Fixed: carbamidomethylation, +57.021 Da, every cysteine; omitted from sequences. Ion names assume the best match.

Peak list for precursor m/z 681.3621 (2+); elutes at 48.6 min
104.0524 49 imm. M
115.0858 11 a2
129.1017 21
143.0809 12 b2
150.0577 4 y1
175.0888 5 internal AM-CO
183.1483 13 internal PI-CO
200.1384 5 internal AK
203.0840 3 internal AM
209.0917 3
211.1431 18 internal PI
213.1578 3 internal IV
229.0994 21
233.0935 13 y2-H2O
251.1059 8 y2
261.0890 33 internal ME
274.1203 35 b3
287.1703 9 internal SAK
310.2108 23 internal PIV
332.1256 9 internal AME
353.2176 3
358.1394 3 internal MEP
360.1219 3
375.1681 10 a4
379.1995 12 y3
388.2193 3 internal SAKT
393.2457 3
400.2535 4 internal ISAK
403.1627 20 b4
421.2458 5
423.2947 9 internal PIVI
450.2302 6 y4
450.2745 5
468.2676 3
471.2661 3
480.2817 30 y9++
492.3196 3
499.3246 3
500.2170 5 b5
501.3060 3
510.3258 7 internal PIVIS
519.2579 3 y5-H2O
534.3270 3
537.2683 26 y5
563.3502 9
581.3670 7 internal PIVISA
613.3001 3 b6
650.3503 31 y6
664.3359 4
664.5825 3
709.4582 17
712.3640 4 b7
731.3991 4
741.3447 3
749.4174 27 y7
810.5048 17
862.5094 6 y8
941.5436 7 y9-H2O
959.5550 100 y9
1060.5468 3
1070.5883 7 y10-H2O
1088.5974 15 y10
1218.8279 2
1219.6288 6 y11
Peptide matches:
1) AAMEPIVISAKTM - 99%
Modified residues: none; Calculated mass: 1360.7094 Da; Intensity explained: 81%; Bonds covered: 11 of 12; From protein: Talin-1 (TLN1, Q9Y490); Protein's organism: Homo sapiens; Stretches of unproven order: none

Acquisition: Organism of origin: Homo sapiens. Peptide fragmentation: HCD.